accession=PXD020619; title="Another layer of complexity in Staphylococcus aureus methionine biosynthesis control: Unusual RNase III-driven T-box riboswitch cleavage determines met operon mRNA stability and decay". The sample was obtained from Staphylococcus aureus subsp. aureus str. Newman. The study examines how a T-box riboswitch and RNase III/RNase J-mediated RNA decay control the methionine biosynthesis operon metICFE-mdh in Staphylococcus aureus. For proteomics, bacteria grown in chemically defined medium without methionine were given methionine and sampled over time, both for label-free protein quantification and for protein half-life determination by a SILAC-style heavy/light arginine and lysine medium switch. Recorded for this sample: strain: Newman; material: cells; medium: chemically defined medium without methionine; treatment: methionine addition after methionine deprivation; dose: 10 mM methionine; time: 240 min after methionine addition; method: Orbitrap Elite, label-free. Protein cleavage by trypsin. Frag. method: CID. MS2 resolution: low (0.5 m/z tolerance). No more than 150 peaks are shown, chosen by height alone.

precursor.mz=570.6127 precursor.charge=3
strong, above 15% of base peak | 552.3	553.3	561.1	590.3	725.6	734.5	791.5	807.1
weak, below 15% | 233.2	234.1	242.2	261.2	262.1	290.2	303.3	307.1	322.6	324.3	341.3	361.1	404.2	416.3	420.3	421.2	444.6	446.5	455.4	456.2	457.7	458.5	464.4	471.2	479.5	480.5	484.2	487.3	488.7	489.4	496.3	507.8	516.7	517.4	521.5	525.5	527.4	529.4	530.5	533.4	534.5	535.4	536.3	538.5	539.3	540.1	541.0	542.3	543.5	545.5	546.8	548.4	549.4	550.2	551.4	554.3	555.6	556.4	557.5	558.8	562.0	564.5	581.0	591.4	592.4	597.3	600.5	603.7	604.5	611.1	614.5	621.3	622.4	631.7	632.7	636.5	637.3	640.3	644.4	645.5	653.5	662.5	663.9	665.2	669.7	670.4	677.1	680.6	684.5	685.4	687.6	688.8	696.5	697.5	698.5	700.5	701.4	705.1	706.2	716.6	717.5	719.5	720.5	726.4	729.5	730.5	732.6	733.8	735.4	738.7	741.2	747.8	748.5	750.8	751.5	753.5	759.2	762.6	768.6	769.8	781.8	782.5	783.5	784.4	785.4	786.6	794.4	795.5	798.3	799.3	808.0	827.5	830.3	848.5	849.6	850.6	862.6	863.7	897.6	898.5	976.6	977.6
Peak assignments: 420.3 = y3+ +LC[Carbamidomethyl]K, 533.4 = y4+ +L, 590.3 = y5+ +G, 719.5 = y6+ +E, 848.5 = y7+ +E, 725.6 = y12++, 807.1 = y13++ +Y, 538.5 = y13+++, 261.2 = b2+ +PY, 621.3 = b5+ +C[Carbamidomethyl]EA, 734.5 = b6+ +L, 862.6 = b7+ +K, 561.1 = b9++ +EE, 716.6 = y12-H2O++, 233.2 = a2+, 591.4 = y5+ 13C, 622.4 = b5+ 13C, 720.5 = y6+ 13C, 735.4 = b6+ 13C, 849.6 = y7+ 13C
Assignment: PYC[Carbamidomethyl]EALKEEGLLC[Carbamidomethyl]K (prob. 99%)
Mods: carbamidomethylation on C3 and carbamidomethylation on C13
Chemical formula: C74H120N18O24S2
Matched intensity: 36%
Cleavages seen: 9 of 13
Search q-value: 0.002
Source protein: Ornithine aminotransferase 2 (rocD2, P60297)